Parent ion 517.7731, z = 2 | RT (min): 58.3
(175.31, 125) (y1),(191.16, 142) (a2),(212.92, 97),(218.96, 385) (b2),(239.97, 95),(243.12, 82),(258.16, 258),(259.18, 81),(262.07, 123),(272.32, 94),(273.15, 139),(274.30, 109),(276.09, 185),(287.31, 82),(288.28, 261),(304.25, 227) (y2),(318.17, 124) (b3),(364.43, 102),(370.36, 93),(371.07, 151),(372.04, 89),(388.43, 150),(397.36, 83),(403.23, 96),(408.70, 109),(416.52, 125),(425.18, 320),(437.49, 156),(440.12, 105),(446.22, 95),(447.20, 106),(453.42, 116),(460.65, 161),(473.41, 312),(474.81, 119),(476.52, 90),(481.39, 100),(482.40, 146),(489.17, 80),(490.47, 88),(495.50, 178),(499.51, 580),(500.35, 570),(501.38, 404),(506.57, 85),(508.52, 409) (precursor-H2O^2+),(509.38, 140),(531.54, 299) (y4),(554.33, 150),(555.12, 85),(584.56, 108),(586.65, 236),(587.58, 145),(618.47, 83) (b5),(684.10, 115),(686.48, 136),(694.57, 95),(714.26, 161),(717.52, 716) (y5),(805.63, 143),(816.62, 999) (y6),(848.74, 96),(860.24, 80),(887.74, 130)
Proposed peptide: AFVWNIER (confidence 99%)
Modified residues: none; Molecular formula: C49H71N13O12; Theoretical neutral mass: 1033.5345 Da; Precursor error: -2.8 ppm; Explained intensity: 30%; Cleavages seen: 6 of 7; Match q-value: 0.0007; Residues the ladder does not order: A1-F2

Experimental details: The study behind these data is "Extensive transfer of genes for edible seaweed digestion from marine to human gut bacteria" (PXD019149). The sample derives from Bacteroides thetaiotaomicron. Bacteroides thetaiotaomicron strain 3731 was grown on seaweed-derived carrageenan or galactose as the sole carbon source, in triplicate. Soluble, secreted and membrane proteomes were enriched and analysed by LC-MS/MS to find proteins used in seaweed polysaccharide degradation. Sample conditions: strain: 3731. Digestion of the proteins employed trypsin. Spectra were acquired by CID fragmentation; the instrument was LTQ Orbitrap Classic. The fragment scans are low resolution (about ±0.5 m/z).